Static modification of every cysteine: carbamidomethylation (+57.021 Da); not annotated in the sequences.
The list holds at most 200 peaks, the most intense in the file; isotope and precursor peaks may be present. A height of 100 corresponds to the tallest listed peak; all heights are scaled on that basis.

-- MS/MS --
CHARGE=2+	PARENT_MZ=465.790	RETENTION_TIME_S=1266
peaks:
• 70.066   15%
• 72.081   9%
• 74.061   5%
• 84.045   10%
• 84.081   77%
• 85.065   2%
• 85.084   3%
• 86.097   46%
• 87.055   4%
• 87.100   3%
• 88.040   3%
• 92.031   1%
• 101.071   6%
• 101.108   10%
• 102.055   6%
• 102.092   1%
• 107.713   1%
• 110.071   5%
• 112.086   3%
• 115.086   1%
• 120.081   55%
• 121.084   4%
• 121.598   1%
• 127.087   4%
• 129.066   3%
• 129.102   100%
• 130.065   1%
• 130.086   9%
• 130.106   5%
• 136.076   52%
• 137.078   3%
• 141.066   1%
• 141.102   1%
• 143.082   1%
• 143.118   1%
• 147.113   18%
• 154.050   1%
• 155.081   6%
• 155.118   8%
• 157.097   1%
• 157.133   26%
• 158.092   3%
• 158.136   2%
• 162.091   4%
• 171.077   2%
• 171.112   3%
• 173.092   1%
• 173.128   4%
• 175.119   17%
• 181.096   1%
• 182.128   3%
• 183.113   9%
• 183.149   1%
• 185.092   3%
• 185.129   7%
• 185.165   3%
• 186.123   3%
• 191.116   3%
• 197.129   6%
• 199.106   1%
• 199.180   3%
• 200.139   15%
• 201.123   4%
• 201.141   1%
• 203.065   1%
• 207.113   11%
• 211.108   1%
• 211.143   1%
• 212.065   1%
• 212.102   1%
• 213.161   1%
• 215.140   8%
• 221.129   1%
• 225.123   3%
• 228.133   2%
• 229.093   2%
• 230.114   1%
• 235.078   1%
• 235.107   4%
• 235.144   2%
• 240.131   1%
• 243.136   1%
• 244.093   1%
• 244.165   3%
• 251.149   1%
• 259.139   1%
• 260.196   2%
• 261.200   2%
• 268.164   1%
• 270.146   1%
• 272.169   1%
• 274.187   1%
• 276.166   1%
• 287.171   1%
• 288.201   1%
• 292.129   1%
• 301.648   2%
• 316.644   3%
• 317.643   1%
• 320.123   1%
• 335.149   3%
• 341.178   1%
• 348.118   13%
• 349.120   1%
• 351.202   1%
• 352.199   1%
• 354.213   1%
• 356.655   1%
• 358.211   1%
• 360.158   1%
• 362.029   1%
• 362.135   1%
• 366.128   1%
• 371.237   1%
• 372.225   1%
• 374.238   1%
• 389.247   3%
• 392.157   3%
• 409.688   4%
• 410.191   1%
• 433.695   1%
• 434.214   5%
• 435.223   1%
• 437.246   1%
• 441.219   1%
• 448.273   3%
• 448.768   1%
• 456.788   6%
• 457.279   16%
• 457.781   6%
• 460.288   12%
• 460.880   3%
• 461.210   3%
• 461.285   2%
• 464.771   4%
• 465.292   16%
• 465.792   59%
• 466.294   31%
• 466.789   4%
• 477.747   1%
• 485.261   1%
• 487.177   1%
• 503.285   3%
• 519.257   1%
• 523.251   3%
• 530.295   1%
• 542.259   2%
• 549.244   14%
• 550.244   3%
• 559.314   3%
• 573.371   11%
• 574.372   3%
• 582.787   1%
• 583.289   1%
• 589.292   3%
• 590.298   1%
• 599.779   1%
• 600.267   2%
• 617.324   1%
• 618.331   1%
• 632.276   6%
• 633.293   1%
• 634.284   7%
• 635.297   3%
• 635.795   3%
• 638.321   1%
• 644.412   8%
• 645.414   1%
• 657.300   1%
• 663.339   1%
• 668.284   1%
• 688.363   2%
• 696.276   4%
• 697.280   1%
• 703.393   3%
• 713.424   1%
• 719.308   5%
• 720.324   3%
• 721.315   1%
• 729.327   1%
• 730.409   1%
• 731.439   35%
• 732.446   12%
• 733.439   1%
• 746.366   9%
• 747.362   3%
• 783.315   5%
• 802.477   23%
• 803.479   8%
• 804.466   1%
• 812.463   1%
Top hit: KASALALTR
Chance of being right: 0.99
Elemental formula: C40H75N13O12; Monoisotopic mass: 929.5658 Da; Bonds covered: 8 of 8; Protein match: Mitochondrial glutamate carrier 2 (A0A7M7HD32); Organism: Nasonia vitripennis; Observed mass: 929.565 Da
Fragment assignments:
  175.119 y1 +R
  276.166 y2 +T
  389.247 y3 +L
  460.288 y4 +A
  573.371 y5 +L
  644.412 y6 +A
  731.439 y7 +S
  802.477 y8 +A
  200.139 b2 +KA
  287.171 b3 +S
  358.211 b4 +A
  158.092 y1-NH3
  259.139 y2-NH3
  371.237 y3-H2O
  372.225 y3-NH3
  713.424 y7-H2O
  182.128 b2-H2O
  183.113 b2-NH3
  270.146 b3-NH3
  341.178 b4-NH3
  101.108 a1
  456.788 parent-H2O++
  457.279 parent-NH3++
  465.792 parent++
  212.102 ASA-H2O internal
  230.114 ASA internal
  74.061 T immonium
  84.081 K-NH3 immonium
  86.097 L/I immonium
  112.086 R-NH3 immonium
  85.084 K-NH3 immonium M+1
  87.100 L/I immonium M+1
  201.141 b2 M+1
  457.781 parent-NH3++ M+1
  466.294 parent++ M+1
  574.372 y5 M+1
  645.414 y6 M+1
  732.446 y7 M+1
  803.479 y8 M+1

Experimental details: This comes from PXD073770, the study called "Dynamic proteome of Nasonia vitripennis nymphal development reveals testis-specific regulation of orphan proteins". This one is from Nasonia vitripennis. Digested with trypsin. MS instrument: Q Exactive HF.